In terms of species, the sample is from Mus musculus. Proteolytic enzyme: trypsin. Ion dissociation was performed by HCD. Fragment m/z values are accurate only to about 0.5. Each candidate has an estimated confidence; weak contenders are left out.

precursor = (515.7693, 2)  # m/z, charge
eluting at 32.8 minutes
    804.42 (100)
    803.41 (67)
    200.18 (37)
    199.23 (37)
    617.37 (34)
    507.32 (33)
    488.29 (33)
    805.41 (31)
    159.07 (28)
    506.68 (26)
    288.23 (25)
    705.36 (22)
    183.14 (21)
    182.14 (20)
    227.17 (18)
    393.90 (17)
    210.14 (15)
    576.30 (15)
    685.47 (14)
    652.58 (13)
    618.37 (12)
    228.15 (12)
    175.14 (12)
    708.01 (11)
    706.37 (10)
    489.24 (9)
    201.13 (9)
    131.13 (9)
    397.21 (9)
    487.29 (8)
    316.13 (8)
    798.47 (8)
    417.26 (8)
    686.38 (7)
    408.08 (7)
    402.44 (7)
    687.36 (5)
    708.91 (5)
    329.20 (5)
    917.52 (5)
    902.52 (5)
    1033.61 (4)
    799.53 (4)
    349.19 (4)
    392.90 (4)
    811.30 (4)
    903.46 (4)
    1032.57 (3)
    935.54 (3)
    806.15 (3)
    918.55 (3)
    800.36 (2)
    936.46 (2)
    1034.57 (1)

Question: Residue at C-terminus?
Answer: Arginine [R].

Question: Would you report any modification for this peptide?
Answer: No modifications to list.

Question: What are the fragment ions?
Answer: 175.14 = y1 +R, 288.23 = y2 +I, 417.26 = y3 +E, 488.29 = y4 +A, 617.37 = y5 +E, 803.41 = y6 +W, 402.44 = y6++, 902.52 = y7 +V, 228.15 = b2 +QV, 210.14 = b2-H2O, 397.21 = b3-NH3, 200.18 = a2, 506.68 = parent-H2O++, 159.07 = imm. W, 489.24 = y4 isotope, 618.37 = y5 isotope

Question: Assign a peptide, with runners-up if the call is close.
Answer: QVWEAEIR
ID confidence: high

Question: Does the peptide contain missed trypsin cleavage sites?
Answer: There are none.

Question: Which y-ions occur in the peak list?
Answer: y1, y2, y3, y4, y5, y6 and y7.

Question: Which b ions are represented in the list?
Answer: b2.

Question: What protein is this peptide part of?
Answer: E3 ubiquitin-protein ligase TRIM31 (Trim31, Q8R0K2), residues 391 to 398.